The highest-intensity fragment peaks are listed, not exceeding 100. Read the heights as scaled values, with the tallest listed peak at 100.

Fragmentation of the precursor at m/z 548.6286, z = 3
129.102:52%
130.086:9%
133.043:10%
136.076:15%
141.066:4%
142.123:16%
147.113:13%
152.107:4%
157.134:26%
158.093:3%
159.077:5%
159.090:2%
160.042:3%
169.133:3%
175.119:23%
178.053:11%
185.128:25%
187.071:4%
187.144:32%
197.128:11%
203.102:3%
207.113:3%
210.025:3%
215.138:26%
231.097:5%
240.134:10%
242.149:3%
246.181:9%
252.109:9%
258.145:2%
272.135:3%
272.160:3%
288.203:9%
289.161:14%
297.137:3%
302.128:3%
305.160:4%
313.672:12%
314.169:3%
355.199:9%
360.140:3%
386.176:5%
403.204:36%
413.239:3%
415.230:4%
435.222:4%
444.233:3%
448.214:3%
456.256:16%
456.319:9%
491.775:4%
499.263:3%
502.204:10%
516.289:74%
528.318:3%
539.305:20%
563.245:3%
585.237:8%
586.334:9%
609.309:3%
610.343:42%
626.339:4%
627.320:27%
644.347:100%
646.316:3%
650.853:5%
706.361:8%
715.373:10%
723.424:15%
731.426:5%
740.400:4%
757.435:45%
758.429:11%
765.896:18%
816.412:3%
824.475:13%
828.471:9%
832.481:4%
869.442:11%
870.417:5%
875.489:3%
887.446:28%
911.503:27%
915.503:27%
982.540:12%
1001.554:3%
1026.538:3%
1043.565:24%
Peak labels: 175.119 is y(1) +R; 289.161 is y(2) +N; 403.204 is y(3) +N; 516.289 is y(4) +L; 644.347 is y(5) +Q; 757.435 is y(6) +I; 828.471 is y(7) +A; 915.503 is y(8) +S; 1043.565 is y(9) +Q; 586.334 is y(10)++ +K; 650.853 is y(11)++ +E; 715.373 is y(12)++ +E; 765.896 is y(13)++ +T; 215.138 is b(2) +LT; 816.412 is b(7); 887.446 is b(8) +A; 444.233 is b(8)++; 158.093 is y(1)-NH3; 272.135 is y(2)-NH3; 386.176 is y(3)-NH3; 499.263 is y(4)-NH3; 627.320 is y(5)-NH3; 314.169 is y(5)-NH3++; 740.400 is y(6)-NH3; 1026.538 is y(9)-NH3; 706.361 is y(12)-H2O++; 197.128 is b(2)-H2O; 869.442 is b(8)-H2O; 870.417 is b(8)-NH3; 435.222 is b(8)-H2O++; 187.144 is a(2); 141.066 is int SA-H2O; 157.134 is int AI-CO; 159.077 is int SA; 185.128 is int AI; 203.102 is int TE-CO; 231.097 is int TE; 240.134 is int EK-H2O; 242.149 is int IQ; 258.145 is int EK; 272.160 is int SAI; 360.140 is int TEE; 415.230 is int KQSA
Leading candidate: LTEEKQSAIQLNNR (confidence 0.99)
PTMs: none
Molecular formula: C68H118N22O25
Monoisotopic mass: 1642.8638 Da
Precursor error: +0.1 ppm
Intensity explained: 61%
Bond coverage: 13 of 13
Neutral mass: 1642.864 Da

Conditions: Origin (species): Arabidopsis thaliana. Recorded for this sample: strain: Col-0; material: flower buds. Digestion was done with trypsin. Spectrometer: Q Exactive.